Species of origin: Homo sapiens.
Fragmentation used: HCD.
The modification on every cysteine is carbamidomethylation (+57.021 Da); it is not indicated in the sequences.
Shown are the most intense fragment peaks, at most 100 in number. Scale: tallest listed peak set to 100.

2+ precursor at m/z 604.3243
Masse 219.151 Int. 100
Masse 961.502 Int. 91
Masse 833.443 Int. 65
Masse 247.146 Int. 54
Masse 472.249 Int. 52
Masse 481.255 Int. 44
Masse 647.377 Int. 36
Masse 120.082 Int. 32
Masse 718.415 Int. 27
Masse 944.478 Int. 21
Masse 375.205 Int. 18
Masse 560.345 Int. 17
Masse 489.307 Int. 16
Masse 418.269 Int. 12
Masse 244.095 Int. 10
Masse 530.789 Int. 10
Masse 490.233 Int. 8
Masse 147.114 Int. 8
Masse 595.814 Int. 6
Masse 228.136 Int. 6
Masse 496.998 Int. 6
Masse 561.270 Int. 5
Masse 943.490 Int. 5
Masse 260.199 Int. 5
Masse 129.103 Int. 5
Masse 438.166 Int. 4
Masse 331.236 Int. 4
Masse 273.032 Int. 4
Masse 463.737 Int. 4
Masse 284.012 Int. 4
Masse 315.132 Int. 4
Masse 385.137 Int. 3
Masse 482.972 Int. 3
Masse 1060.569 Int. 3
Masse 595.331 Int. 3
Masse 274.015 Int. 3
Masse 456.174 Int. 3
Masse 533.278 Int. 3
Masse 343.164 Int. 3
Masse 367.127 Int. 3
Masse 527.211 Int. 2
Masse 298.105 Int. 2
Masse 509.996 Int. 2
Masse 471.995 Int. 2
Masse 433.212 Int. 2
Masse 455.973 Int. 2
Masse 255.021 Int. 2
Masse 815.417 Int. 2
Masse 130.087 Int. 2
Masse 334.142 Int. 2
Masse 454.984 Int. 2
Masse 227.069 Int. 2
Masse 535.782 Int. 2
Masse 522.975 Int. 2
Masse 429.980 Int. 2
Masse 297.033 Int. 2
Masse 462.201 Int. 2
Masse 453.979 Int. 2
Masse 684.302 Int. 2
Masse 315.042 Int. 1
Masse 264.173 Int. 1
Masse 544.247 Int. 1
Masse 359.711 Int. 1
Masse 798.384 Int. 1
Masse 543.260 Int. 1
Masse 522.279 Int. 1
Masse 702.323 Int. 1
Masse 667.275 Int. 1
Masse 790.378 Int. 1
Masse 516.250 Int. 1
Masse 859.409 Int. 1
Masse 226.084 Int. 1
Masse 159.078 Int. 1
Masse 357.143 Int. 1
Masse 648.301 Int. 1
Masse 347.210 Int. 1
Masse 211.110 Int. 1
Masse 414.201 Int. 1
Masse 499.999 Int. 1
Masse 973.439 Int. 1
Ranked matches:
1. FVQDASAASALK (confidence 0.99)
Theoretical neutral mass: 1206.6245 Da
Error: +7.9 ppm
Backbone bonds with an ion: 11 of 11
From protein: Nuclear RNA export factor 2 (NXF2, Q9GZY0)
Position in protein: 167-178
Neutral mass: 1206.634 Da
Order not fixed by the main ion series: none
Ions assigned:
* 147.114 = y1
* 260.199 = y2
* 331.236 = y3
* 418.269 = y4
* 489.307 = y5
* 560.345 = y6
* 647.377 = y7
* 718.415 = y8
* 359.711 = y8(2+)
* 833.443 = y9
* 961.502 = y10
* 481.255 = y10(2+)
* 1060.569 = y11
* 530.789 = y11(2+)
* 247.146 = b2
* 375.205 = b3
* 490.233 = b4
* 561.270 = b5
* 648.301 = b6
* 790.378 = b8
* 129.103 = y1-H2O
* 130.087 = y1-NH3
* 943.490 = y10-H2O
* 944.478 = y10-NH3
* 472.249 = y10-H2O(2+)
* 522.279 = y11-NH3(2+)
* 543.260 = b5-H2O
* 544.247 = b5-NH3
* 859.409 = b9-H2O
* 219.151 = a2
* 347.210 = a3
* 533.278 = a5
* 595.814 = precursor-NH3(2+)
* 159.078 = internal AS
* 228.136 = internal VQ
* 244.095 = internal QD
* 315.132 = internal QDA
* 343.164 = internal VQD
* 414.201 = internal VQDA
* 120.082 = F immonium